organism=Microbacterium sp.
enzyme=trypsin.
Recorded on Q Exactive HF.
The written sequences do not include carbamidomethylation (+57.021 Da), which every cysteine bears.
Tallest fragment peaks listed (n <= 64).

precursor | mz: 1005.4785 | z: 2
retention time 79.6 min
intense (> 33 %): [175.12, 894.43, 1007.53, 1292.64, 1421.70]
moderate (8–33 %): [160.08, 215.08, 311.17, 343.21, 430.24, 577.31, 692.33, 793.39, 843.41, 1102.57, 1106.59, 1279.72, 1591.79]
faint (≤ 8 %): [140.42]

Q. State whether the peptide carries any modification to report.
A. No modifications to list.

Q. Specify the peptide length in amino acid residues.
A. A total of 19 residues.

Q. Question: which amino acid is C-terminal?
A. R (arginine).

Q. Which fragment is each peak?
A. 175.12 y1 +R, 343.21 y3 +PA, 430.24 y4 +S, 577.31 y5 +F, 692.33 y6 +D, 793.39 y7 +T, 894.43 y8 +T, 1007.53 y9 +I, 1106.59 y10 +V, 1292.64 y12 +GE, 1421.70 y13 +E, 1591.79 y15 +GL, 215.08 b2-H2O

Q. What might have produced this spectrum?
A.
1. MTADGLEGEVITTDFSPAR (prob. 0.99)

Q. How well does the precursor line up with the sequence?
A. Theoretical m/z 1005.4779; mass error +0.6 ppm.

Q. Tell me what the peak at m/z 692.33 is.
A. At m/z 692.33 the ion is y6, which denotes the last 6 residues (DFSPAR), charge 1+.

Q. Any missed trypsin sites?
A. Zero.